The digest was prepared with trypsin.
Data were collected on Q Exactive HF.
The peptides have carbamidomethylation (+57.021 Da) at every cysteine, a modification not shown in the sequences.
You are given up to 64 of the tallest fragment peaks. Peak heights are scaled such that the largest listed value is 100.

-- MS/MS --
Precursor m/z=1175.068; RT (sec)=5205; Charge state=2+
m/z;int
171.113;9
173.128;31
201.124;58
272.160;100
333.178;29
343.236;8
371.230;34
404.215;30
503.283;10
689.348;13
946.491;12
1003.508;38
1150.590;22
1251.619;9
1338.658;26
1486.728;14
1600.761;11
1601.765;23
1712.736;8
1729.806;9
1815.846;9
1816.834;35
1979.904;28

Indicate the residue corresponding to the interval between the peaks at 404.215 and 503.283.
The peaks are 99.068 apart, matching valine (V) with residue mass 99.068.

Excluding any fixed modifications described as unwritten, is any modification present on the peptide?
No, nothing to report.

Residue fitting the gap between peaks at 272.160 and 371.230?
It works out to 99.070, which fits valine (V) (residue mass 99.068).

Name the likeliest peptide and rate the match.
{"TVAVYSQDFSTFGGSLGEVAGEK": "99%"}

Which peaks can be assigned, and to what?
171.113 int(VA), 173.128 a2, 201.124 b2, 272.160 b3, 333.178 y3, 343.236 a4, 371.230 b4, 404.215 y4, 503.283 y5, 689.348 y7, 946.491 y10, 1003.508 y11, 1251.619 y13, 1338.658 y14, 1600.761 y16, 1815.846 y18